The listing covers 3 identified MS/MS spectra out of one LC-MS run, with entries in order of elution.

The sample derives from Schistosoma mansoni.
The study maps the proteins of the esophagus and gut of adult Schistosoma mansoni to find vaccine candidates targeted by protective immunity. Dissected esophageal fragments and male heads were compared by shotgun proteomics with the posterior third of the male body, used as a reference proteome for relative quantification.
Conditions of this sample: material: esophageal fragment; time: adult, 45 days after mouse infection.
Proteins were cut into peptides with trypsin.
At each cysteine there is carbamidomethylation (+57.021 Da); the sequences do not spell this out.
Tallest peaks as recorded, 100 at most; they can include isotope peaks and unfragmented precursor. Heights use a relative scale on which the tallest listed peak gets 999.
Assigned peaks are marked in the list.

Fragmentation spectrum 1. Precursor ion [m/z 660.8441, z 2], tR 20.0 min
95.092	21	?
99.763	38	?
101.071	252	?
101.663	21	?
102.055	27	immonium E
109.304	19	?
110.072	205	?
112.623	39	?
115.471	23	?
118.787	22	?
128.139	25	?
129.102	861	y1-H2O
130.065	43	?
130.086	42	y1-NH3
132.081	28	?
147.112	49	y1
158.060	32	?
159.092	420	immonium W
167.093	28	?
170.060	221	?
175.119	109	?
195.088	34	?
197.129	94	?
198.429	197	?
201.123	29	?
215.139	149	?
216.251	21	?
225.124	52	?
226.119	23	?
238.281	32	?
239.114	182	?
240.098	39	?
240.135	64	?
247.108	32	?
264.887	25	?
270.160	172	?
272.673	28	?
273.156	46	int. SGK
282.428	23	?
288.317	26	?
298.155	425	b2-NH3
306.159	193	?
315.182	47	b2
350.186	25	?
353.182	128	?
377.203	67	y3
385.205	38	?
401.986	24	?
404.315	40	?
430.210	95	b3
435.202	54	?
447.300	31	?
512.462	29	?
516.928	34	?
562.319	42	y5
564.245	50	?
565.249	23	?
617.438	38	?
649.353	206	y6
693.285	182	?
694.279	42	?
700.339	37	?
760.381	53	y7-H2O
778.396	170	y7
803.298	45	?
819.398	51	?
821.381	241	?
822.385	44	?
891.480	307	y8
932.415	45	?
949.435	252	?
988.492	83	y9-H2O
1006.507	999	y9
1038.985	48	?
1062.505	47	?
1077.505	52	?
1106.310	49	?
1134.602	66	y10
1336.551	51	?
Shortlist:
1) WKDIESGKTEK 99%
Calculated monoisotopic mass: 1319.6721 Da
Taxon: Schistosoma mansoni
Residues whose order the peaks leave open: G7-K8, T9-E10

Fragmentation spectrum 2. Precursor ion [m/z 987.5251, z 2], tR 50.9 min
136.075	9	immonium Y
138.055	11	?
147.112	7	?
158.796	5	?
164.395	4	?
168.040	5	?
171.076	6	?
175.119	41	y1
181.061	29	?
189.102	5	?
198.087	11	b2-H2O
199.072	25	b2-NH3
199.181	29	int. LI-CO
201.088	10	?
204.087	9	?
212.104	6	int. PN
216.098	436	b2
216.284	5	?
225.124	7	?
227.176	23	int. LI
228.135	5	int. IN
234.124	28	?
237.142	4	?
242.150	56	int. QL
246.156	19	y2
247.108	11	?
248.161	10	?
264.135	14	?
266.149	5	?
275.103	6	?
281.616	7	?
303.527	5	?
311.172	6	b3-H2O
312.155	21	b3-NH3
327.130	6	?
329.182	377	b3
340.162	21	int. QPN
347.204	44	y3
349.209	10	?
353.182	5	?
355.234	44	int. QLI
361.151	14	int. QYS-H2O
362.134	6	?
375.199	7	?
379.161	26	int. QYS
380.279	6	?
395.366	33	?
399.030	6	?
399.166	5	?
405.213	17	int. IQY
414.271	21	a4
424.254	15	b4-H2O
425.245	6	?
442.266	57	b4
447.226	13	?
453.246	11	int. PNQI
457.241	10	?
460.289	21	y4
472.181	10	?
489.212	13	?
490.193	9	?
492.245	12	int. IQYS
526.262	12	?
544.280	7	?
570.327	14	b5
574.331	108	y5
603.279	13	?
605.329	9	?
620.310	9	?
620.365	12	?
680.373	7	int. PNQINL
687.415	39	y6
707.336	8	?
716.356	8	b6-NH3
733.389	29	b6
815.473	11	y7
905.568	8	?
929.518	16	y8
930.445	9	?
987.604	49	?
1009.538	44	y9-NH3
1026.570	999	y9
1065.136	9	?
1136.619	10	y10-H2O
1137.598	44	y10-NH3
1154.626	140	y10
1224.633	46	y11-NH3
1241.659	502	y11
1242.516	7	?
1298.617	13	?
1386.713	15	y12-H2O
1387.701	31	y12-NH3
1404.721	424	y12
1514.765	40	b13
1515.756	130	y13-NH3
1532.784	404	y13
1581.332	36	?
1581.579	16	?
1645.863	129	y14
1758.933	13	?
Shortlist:
1) SQLIQYSQPNQINLTAR 99%
Calculated monoisotopic mass: 1973.0330 Da
Residues whose order the peaks leave open: S1-Q2

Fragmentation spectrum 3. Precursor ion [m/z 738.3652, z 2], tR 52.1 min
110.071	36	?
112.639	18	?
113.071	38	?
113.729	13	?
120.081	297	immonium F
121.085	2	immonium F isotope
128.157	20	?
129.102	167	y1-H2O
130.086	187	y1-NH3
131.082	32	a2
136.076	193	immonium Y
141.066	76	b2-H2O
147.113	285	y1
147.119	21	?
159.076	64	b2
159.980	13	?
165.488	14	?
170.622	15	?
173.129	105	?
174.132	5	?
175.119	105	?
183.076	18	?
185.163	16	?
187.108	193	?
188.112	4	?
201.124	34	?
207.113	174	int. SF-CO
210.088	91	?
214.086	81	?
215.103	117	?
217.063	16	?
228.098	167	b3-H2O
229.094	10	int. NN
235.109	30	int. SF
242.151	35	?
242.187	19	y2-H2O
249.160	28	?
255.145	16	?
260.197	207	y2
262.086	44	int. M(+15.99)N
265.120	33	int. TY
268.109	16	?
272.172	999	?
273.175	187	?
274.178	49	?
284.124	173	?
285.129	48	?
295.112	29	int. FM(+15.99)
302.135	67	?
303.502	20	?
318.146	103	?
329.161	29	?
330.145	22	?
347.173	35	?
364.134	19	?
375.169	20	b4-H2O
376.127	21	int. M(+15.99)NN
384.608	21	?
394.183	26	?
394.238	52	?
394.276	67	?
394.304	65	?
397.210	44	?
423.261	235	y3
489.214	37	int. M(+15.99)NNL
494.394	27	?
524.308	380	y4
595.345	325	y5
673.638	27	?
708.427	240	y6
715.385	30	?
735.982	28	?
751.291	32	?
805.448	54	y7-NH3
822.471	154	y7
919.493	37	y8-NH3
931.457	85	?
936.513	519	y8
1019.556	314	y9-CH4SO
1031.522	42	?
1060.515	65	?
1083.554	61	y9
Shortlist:
1) GTSFM(+15.99)NNLATYIK 99%
Calculated monoisotopic mass: 1474.7126 Da
Residues whose order the peaks leave open: G1-T2, S3-F4